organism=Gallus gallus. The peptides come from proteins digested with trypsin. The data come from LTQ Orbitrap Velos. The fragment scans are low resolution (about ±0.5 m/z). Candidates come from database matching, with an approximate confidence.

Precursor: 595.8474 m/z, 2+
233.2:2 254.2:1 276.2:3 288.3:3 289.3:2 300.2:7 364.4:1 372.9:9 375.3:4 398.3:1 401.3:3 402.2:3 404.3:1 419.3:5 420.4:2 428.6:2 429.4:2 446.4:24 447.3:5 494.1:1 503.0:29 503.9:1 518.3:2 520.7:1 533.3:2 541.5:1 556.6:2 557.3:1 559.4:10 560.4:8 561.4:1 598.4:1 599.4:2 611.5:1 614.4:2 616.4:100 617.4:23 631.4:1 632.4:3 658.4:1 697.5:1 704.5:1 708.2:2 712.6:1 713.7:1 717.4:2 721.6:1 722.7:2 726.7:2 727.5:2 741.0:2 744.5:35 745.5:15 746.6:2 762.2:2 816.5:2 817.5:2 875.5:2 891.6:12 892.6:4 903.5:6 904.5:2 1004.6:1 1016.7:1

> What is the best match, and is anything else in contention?
ADLFKGIASLR [confident, 99%]

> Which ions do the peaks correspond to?
288.3 y2; 300.2 b3; 372.9 y7^2+; 375.3 y3; 419.3 a4; 446.4 y4; 503.0 y9^2+; 559.4 y5; 616.4 y6; 617.4 y6 isotope; 632.4 b6; 744.5 y7; 745.5 b7; 746.6 b7 isotope; 891.6 y8; 892.6 y8 isotope; 903.5 b9; 904.5 b9 isotope

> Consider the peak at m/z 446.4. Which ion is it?
m/z 446.4, ion y4, the last 4 residues (ASLR), charge 1+.

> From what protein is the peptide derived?
Leukocyte surface antigen CD47 (CD47, A0A8V0XHV1), residues 90 to 100; the same sequence is also encoded elsewhere (other genes: 1).